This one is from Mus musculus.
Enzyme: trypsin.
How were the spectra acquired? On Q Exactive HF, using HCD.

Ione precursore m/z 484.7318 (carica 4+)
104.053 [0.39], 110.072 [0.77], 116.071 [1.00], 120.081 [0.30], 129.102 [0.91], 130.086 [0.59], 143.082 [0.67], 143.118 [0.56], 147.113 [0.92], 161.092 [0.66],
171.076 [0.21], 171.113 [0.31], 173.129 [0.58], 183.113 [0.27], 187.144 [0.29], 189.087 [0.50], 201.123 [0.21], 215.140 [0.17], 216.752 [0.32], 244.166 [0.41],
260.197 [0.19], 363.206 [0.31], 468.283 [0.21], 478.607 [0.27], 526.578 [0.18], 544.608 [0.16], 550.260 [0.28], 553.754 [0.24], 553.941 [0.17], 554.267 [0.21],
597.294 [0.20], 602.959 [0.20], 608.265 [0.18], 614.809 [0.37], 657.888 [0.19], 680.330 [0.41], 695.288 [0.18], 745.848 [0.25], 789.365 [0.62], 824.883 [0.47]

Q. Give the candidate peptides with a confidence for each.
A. STVASMMHRQETVDCLK
Confidence: 0.99

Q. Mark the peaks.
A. [(147.11, "y1"), (260.20, "y2"), (363.21, "y3"), (614.81, "y10²⁺"), (680.33, "y11²⁺"), (745.85, "y12²⁺"), (789.37, "y13²⁺"), (526.58, "y13³⁺"), (824.88, "y14²⁺"), (550.26, "y14³⁺"), (189.09, "b2"), (129.10, "y1-H2O"), (130.09, "y1-NH3"), (171.08, "b2-H2O"), (161.09, "a2"), (143.12, "int VA-CO"), (171.11, "int VA"), (173.13, "int TV-CO"), (183.11, "int TV-H2O"), (201.12, "int TV"), (104.05, "imm. M"), (110.07, "imm. H")]

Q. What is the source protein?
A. Calcium/calmodulin-dependent protein kinase type II subunit delta (Camk2d, Q6PHZ2), residues 276 to 292.

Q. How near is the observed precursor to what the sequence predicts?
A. Calculated m/z: 484.7326; error: -1.6 ppm.

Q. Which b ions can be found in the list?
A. b2.